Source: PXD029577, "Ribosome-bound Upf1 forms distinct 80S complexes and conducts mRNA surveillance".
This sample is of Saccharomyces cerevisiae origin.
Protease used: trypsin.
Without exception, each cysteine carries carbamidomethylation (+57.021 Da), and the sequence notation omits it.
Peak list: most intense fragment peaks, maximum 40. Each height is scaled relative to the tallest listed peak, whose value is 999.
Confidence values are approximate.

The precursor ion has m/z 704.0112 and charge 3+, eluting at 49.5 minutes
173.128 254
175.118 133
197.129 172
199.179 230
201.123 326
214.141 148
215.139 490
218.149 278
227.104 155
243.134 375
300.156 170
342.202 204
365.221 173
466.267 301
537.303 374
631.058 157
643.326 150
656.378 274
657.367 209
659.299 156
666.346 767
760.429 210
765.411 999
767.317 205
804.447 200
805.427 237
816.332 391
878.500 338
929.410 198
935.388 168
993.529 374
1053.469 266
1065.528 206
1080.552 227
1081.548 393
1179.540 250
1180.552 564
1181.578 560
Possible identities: {"IEGADSNELTSDIVEATFAK": 0.99}
Mods: none; Elemental formula: C90H144N22O36; Explained intensity: 53%; Cleavages seen: 13 of 19; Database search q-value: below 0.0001; Protein's organism: Saccharomyces cerevisiae; Order taken from the database: I1-E2, A4-E8, A19-K20
Annotation:
mz,ion
201.123,y2-NH3
215.139,a2
218.149,y2
243.134,b2
300.156,b3
342.202,int IVE
365.221,y3
466.267,y4
537.303,y5
666.346,y6
765.411,y7
816.332,b8
878.500,y8
929.410,b9
993.529,y9
1080.552,y10